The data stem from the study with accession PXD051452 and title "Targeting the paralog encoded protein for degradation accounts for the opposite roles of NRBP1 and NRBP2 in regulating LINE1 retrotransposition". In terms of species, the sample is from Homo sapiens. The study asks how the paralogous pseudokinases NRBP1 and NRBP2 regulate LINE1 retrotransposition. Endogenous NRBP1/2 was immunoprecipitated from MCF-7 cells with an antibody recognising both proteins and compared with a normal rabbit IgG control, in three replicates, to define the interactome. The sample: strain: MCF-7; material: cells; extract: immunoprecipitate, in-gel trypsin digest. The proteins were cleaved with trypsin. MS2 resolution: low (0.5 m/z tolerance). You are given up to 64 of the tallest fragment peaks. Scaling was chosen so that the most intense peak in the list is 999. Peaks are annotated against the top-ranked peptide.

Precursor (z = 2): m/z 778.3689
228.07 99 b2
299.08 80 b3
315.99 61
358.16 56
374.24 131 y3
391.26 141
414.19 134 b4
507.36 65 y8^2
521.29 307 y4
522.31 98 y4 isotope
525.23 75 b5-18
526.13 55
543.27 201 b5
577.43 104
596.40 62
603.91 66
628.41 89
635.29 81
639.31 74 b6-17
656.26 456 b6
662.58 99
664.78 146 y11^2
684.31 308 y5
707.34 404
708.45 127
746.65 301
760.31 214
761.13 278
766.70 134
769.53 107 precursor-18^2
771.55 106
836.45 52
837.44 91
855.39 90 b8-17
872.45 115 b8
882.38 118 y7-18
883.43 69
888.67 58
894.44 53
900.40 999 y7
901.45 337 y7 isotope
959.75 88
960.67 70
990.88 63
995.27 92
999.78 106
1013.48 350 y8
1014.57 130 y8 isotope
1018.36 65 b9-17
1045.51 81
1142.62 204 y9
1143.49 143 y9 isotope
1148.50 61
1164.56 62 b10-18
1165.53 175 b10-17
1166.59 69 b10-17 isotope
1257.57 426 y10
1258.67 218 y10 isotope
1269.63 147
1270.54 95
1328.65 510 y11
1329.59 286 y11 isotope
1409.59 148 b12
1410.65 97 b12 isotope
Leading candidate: NLADEIESYM(+15.99)NLK (confidence 0.99)
Mods: oxidation on M10 | Mass error: -0.2 ppm | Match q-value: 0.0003 | From protein: DENN domain-containing protein 4C (DENND4C, Q5VZ89) | Protein positions: 1231-1243 | Species: Homo sapiens | Order not fixed by the main ion series: N1-L2, E7-S8, N11-L12